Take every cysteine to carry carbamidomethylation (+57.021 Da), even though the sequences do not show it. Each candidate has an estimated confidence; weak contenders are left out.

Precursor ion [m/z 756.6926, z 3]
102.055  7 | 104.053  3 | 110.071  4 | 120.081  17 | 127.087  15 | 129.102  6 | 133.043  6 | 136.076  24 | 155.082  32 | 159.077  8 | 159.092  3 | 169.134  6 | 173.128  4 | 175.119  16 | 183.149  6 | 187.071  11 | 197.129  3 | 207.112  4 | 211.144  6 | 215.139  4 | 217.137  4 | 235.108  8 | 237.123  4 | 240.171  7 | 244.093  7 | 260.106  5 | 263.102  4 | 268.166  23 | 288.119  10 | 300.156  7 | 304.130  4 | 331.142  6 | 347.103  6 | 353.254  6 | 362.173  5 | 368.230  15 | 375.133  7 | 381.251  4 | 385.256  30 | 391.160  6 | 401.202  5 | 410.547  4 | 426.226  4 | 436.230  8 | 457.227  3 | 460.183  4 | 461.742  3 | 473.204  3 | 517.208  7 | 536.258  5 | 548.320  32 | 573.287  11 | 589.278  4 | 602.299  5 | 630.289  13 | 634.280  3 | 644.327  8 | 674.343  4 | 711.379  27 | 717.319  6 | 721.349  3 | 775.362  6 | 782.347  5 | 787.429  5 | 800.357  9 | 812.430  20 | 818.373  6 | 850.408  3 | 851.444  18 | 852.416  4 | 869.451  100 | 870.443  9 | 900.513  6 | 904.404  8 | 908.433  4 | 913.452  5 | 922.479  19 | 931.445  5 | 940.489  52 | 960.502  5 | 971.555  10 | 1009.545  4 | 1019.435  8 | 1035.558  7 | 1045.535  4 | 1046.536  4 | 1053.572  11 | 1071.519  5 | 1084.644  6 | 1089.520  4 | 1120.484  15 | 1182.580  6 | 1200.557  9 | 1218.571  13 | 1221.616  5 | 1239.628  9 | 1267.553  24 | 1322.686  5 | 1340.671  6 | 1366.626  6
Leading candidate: GPLLMQDFVFTDEMAHFNR
Confidence: 0.99
Explained intensity: 26% | Protein: Catalase (DPMN_042143, A0A9D4HWP6) | Residues the ladder does not order: G1-P2, M5-F8, F17-N18
Fragment assignments: {"102.055": "immonium E", "104.053": "immonium M", "110.071": "immonium H", "120.081": "immonium F", "127.087": "a2+", "155.082": "b2+", "175.119": "y1+", "240.171": "a3+", "268.166": "b3+", "353.254": "a4+", "362.173": "int. DFV", "375.133": "int. MQD", "381.251": "b4+", "391.160": "int. QDF", "436.230": "y3+", "573.287": "y4+", "634.280": "y10++", "644.327": "y5+", "775.362": "y6+", "904.404": "y7+", "1019.435": "y8+", "1120.484": "y9+", "1267.553": "y10+", "1366.626": "y11+"}

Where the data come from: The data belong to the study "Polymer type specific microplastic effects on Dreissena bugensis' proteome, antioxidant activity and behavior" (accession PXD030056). Sample organism: Dreissena rostriformis bugensis. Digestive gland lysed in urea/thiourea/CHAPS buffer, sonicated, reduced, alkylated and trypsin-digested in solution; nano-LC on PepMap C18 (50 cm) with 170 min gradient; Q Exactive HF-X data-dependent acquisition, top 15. Experimental condition: material: digestive gland. Protein cleavage by trypsin. Acquired on Q Exactive HF-X.